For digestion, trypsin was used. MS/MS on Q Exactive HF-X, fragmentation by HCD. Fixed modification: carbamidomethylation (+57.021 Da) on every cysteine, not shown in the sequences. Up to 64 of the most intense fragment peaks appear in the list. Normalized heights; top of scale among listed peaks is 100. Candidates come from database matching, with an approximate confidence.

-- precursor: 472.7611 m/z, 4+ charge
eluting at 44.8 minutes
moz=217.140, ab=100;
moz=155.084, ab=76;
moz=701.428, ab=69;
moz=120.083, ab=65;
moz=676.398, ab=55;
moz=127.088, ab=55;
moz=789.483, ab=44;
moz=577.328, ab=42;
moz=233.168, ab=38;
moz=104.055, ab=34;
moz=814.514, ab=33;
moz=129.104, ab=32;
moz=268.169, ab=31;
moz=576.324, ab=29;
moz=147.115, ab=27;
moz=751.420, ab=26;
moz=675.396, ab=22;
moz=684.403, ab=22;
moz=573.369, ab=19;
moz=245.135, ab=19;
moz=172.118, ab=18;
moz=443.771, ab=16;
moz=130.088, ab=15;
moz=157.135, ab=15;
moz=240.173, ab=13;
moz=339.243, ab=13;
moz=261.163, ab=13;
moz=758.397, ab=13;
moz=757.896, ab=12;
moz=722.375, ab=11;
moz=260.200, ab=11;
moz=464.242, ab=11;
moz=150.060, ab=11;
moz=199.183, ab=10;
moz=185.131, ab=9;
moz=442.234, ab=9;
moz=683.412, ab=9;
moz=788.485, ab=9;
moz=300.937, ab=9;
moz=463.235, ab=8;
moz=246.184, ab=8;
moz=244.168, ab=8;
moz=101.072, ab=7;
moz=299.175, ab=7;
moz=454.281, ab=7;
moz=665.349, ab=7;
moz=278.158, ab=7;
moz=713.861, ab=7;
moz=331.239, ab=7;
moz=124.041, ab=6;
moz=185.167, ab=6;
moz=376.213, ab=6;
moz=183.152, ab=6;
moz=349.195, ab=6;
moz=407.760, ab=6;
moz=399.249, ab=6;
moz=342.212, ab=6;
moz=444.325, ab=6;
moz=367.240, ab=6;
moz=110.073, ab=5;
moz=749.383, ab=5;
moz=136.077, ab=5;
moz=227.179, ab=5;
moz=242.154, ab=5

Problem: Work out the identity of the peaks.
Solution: 147.115 [y1 +K], 260.200 [y2 +I], 454.281 [y4 +HG], 751.420 [y7 +PAE], 376.213 [y7++], 665.349 [y12++], 722.375 [y13++ +N], 757.896 [y14++ +A], 261.163 [b2 +FL], 129.104 [y1-H2O], 130.088 [y1-NH3], 713.861 [y13-NH3++], 749.383 [y14-NH3++], 233.168 [a2], 299.175 [int. LAN], 110.073 [imm H], 120.083 [imm F], 758.397 [y14++ M+1]

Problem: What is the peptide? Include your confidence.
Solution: FLLANTSDFKPAEHGIK
Assignment confidence: 0.99
Likely co-fragmented peptide: GPLVLNAMK (2+), giving 155.084 [b2], 268.169 [b3], 278.158 [y2], 349.195 [y3], 367.240 [b4], 576.324 [y5], 675.396 [y6], 788.485 [y7]